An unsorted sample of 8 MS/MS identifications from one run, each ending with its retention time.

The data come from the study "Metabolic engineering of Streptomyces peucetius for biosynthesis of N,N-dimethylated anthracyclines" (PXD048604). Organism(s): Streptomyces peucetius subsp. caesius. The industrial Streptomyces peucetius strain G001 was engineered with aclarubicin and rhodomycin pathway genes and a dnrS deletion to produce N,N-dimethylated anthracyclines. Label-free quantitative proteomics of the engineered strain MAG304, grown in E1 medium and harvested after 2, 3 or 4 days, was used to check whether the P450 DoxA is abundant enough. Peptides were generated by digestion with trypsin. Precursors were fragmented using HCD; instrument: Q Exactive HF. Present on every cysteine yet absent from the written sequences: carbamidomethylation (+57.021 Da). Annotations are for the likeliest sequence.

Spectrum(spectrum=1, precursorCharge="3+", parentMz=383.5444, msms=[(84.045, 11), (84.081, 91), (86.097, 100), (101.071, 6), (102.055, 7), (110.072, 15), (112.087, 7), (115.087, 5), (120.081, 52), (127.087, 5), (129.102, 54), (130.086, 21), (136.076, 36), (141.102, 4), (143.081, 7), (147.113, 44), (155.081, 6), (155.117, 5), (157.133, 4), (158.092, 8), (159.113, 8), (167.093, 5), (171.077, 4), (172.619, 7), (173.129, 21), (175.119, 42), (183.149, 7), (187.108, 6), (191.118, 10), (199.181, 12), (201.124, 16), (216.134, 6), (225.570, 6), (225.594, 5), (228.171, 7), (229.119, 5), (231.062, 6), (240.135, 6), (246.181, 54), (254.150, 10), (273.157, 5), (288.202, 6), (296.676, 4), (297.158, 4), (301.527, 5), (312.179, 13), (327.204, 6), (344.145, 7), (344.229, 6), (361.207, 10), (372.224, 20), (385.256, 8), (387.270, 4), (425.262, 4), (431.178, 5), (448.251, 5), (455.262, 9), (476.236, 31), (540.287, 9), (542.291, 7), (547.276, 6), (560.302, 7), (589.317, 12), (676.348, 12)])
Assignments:
m/z 147.113: y1
m/z 246.181: y2
m/z 361.207: y3
m/z 476.236: y4
m/z 589.317: y5
m/z 676.348: y6
m/z 216.134: b2
m/z 273.157: b3
m/z 372.224: b4
m/z 560.302: b6
m/z 129.102: y1-18
m/z 130.086: y1-17
m/z 228.171: y2-18
m/z 455.262: b5-18
m/z 542.291: b6-18
m/z 344.229: a4
m/z 344.145: int LDD
m/z 431.178: int SLDD
m/z 84.081: immonium K-17
m/z 86.097: immonium L/I
Call: KSGVTSLDDVK, near certain
Elution time: 24.4 minutes

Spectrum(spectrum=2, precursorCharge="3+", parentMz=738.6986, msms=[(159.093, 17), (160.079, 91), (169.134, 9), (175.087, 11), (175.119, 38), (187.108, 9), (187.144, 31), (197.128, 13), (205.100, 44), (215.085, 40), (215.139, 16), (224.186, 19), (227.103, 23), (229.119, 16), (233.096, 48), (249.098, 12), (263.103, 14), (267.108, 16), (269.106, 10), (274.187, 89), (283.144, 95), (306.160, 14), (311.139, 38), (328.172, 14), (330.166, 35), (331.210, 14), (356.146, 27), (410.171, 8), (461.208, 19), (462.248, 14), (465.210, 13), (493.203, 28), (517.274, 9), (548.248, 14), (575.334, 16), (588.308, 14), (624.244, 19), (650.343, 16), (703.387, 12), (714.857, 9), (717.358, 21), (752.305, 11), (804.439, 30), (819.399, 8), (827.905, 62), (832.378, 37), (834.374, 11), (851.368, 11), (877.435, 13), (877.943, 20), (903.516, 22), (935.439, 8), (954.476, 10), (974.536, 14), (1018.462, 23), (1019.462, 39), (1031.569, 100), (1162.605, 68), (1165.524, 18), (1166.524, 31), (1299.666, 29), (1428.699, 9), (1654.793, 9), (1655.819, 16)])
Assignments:
m/z 175.119: y1
m/z 274.187: y2
m/z 331.210: y3
m/z 462.248: y4
m/z 575.334: y5
m/z 703.387: y6
m/z 804.439: y7
m/z 903.516: y8
m/z 974.536: y9
m/z 1031.569: y10
m/z 1162.605: y11
m/z 1299.666: y12
m/z 650.343: y12(2+)
m/z 1428.699: y13
m/z 714.857: y13(2+)
m/z 1654.793: y15
m/z 827.905: y15(2+)
m/z 877.435: y16(2+)
m/z 233.096: b2
m/z 461.208: b4
m/z 819.399: y15-17(2+)
m/z 215.085: b2-18
m/z 328.172: b3-18
m/z 205.100: a2
m/z 169.134: int VP-28
m/z 187.144: int TI-28
m/z 197.128: int VP
m/z 215.139: int TI
m/z 227.103: int PE
m/z 229.119: int ID
m/z 249.098: int EH-18
m/z 267.108: int EH
m/z 269.106: int HM
m/z 330.166: int TID
m/z 356.146: int PEE
m/z 493.203: int PEEH
m/z 624.244: int PEEHM
m/z 877.943: y16(2+) iso1
Call: MTIDVPEEHMGAVTQLMGVR, near certain
Apparently also in the isolation window: FYFWDEAAGDVR (2+, m/z 738.34): b2 311.139, y5 517.274, y6 588.308, y8 832.378, y9 1018.462, y10 1165.524
Elution time: 57.2 minutes

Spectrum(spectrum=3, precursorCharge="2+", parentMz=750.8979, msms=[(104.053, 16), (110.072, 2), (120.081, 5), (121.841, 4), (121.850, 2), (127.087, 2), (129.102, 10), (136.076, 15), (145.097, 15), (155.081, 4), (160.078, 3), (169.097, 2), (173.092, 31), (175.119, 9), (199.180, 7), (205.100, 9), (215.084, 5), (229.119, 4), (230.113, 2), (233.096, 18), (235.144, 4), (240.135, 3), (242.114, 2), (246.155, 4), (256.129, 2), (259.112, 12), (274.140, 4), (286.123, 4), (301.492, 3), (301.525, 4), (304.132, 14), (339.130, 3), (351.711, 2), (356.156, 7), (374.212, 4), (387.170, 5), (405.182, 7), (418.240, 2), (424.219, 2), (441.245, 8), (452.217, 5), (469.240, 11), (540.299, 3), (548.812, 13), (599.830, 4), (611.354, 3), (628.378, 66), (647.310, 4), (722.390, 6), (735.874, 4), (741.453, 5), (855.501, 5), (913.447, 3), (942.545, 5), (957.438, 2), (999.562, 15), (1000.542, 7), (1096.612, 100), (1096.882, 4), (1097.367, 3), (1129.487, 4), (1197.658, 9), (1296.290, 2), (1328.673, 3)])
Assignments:
m/z 175.119: y1
m/z 246.155: y2
m/z 418.240: y4
m/z 628.378: y6
m/z 741.453: y7
m/z 855.501: y8
m/z 942.545: y9
m/z 999.562: y10
m/z 1096.612: y11
m/z 548.812: y11(2+)
m/z 1197.658: y12
m/z 1328.673: y13
m/z 173.092: b2
m/z 304.132: b3
m/z 405.182: b4
m/z 611.354: y6-17
m/z 540.299: y11-17(2+)
m/z 155.081: b2-18
m/z 286.123: b3-18
m/z 387.170: b4-18
m/z 145.097: a2
m/z 205.100: int MT-28
m/z 215.084: int MT-18
m/z 233.096: int MT
m/z 242.114: int PGS
m/z 256.129: int TPG
m/z 356.156: int PGSN
m/z 469.240: int PGSNI
m/z 104.053: immonium M
Call: TAMTPGSNIPLTAAR, near certain
Elution time: 39.6 minutes

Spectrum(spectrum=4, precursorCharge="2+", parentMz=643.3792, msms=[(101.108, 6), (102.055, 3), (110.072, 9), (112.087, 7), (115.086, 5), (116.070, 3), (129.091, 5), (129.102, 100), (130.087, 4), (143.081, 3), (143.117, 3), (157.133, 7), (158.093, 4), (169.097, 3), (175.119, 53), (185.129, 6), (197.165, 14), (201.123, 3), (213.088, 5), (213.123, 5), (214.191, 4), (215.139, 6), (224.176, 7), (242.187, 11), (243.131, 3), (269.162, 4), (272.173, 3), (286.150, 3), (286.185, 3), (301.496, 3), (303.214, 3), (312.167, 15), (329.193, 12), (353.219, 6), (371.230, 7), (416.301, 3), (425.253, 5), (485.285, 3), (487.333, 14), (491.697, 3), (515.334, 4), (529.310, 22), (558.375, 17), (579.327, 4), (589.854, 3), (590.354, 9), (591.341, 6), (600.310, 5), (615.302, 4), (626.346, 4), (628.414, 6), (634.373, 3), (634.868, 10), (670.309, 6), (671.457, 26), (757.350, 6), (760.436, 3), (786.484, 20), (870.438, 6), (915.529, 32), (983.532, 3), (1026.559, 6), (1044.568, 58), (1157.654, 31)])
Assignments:
m/z 175.119: y1
m/z 303.214: y2
m/z 416.301: y3
m/z 487.333: y4
m/z 558.375: y5
m/z 671.457: y6
m/z 786.484: y7
m/z 915.529: y8
m/z 1044.568: y9
m/z 1157.654: y10
m/z 579.327: y10(2+)
m/z 242.187: b2
m/z 371.230: b3
m/z 615.302: b5
m/z 983.532: b9
m/z 158.093: y1-17
m/z 286.185: y2-17
m/z 1026.559: y9-18
m/z 224.176: b2-18
m/z 353.219: b3-18
m/z 101.108: a1
m/z 214.191: a2
m/z 634.373: parent-18(2+)
m/z 634.868: parent-17(2+)
m/z 115.086: int AA-28
m/z 143.081: int AA
m/z 157.133: int LA-28
m/z 185.129: int LA
m/z 102.055: immonium E
m/z 112.087: immonium R-17
Call: KLEEDLAAIKR, near certain
Elution time: 29.9 minutes

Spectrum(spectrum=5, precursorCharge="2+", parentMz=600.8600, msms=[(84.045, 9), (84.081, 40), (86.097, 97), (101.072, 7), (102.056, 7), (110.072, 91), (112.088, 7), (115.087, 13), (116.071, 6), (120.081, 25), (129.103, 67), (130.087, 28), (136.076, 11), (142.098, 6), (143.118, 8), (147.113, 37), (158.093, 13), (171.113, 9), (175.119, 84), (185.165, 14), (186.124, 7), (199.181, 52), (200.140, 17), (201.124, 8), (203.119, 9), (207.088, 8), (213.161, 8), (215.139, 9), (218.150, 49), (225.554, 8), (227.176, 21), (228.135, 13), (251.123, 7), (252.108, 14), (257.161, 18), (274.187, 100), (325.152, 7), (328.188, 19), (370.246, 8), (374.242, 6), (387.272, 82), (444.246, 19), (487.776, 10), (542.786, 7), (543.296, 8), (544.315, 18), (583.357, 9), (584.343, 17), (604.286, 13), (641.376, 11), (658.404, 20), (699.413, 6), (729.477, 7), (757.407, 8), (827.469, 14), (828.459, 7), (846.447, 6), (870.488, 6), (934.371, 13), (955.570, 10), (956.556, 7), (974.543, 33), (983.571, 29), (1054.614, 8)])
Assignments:
m/z 147.113: y1
m/z 218.150: y2
m/z 444.246: y4
m/z 699.413: y6
m/z 827.469: y7
m/z 974.543: y8
m/z 487.776: y8(2+)
m/z 544.315: y9(2+)
m/z 227.176: b2
m/z 374.242: b3
m/z 658.404: b5
m/z 983.571: b8
m/z 1054.614: b9
m/z 129.103: y1-18
m/z 130.087: y1-17
m/z 200.140: y2-18
m/z 201.124: y2-17
m/z 641.376: b5-17
m/z 199.181: a2
m/z 955.570: a8
m/z 84.045: immonium E-18
m/z 84.081: immonium K-17
m/z 86.097: immonium L/I
m/z 101.072: immonium Q
m/z 102.056: immonium E
m/z 112.088: immonium R-17
m/z 120.081: immonium F
Call: LLFQRVPEAK, near certain
Elution time: 36.3 minutes

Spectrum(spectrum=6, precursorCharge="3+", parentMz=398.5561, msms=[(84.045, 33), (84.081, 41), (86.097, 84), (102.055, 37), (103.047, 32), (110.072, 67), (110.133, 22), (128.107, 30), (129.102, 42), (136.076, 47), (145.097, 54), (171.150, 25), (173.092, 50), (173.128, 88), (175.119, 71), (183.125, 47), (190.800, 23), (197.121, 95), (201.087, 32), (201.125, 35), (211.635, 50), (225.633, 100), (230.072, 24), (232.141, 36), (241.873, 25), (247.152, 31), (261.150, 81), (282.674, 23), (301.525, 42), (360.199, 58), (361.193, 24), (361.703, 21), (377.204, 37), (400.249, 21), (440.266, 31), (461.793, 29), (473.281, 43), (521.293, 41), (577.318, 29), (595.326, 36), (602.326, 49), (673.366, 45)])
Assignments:
m/z 175.119: y1
m/z 232.141: y2
m/z 360.199: y3
m/z 473.281: y4
m/z 602.326: y5
m/z 673.366: y6
m/z 197.121: b3(2+)
m/z 225.633: b4(2+)
m/z 521.293: b5
m/z 261.150: b5(2+)
m/z 361.193: b7(2+)
m/z 173.092: int AE-28
m/z 201.087: int AE
m/z 84.045: immonium E-18
m/z 86.097: immonium L/I
m/z 102.055: immonium E
m/z 110.072: immonium H
Call: RVHGAAELQGR, near certain
Elution time: 17.1 minutes

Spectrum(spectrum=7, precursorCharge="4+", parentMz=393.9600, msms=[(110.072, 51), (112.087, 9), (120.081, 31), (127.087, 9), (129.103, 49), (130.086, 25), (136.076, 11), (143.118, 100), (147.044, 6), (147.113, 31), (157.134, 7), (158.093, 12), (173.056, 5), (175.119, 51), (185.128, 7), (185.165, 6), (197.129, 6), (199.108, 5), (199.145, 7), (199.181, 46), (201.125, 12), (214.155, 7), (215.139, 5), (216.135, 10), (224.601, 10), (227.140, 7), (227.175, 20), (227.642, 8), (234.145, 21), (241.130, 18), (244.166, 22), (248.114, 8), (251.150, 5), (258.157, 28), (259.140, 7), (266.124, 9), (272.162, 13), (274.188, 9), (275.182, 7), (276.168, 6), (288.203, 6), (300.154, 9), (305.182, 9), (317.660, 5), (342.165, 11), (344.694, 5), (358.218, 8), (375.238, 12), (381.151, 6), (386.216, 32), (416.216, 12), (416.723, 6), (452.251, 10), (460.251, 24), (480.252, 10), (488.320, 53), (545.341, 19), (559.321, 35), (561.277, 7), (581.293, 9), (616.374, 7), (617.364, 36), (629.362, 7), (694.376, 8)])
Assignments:
m/z 147.113: y1
m/z 234.145: y2
m/z 305.182: y3
m/z 452.251: y4
m/z 581.293: y5
m/z 694.376: y6
m/z 480.252: y9(2+)
m/z 258.157: b2
m/z 386.216: b3
m/z 129.103: y1-18
m/z 130.086: y1-17
m/z 216.135: y2-18
m/z 241.130: b2-17
m/z 358.218: a3
m/z 266.124: int GAH
m/z 381.151: int DGAH
m/z 110.072: immonium H
m/z 112.087: immonium R-17
m/z 120.081: immonium F
Call: TRQLDGAHIEFASK, near certain
Elution time: 30.2 minutes

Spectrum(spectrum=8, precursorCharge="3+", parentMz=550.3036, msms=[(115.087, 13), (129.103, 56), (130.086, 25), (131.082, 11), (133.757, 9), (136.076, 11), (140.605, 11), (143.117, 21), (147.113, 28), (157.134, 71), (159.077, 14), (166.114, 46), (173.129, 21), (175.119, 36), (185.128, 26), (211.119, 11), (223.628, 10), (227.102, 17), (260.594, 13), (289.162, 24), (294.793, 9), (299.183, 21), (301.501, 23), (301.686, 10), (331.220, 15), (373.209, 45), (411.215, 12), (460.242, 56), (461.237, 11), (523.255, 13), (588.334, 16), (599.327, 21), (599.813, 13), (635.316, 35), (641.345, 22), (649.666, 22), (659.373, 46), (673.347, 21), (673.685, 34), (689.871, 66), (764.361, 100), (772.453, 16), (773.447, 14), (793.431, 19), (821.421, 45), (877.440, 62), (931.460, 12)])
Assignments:
m/z 147.113: y1
m/z 373.209: y3
m/z 460.242: y4
m/z 588.334: y5
m/z 659.373: y6
m/z 772.453: y7
m/z 635.316: b5
m/z 764.361: b6
m/z 877.440: b7
m/z 129.103: y1-18
m/z 130.086: y1-17
m/z 173.129: a2
m/z 136.076: immonium Y
Call: SIRYDELLAKSPEK, near certain
Elution time: 37.0 minutes